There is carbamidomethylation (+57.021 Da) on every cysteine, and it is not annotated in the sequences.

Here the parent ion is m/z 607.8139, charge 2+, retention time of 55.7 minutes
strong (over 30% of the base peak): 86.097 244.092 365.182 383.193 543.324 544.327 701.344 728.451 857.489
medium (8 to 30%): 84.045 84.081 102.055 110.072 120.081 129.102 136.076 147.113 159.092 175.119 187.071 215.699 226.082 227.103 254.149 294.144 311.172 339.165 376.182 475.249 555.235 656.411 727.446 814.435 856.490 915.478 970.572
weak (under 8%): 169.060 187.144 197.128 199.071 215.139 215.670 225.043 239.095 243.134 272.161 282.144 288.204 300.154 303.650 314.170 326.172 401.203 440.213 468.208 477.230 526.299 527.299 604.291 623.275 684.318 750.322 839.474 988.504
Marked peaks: 147.11 y1; 376.18 y3; 475.25 y4; 604.29 y5; 701.34 y6; 814.44 y7; 915.48 y8; 187.07 b2; 300.15 b3; 401.20 b4; 129.10 y1-H2O; 684.32 y6-NH3; 169.06 b2-H2O; 282.14 b3-H2O; 383.19 b4-H2O; 102.06 a1; 272.16 a3; 326.17 PEV internal; 440.21 PEVN internal; 84.05 immonium E-H2O; 84.08 immonium K-NH3; 86.10 immonium L/I
Peptide candidates: {"EGLTIPEVNDK": 0.99}
Modifications: none
Monoisotopic mass: 1213.6190 Da
Explained intensity: 42%
From protein: ATP-dependent helicase/deoxyribonuclease subunit B (rexB, Q8DT75)
Location: 714-724
Precursor neutral mass: 1213.613 Da
Residues whose order the peaks leave open: E1-G2, N9-D10

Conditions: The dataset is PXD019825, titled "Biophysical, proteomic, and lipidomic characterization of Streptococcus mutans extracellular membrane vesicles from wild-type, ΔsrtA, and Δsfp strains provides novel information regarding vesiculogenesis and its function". Species sampled: Streptococcus mutans serotype C. The protease here was trypsin. MS/MS acquired on Q Exactive HF.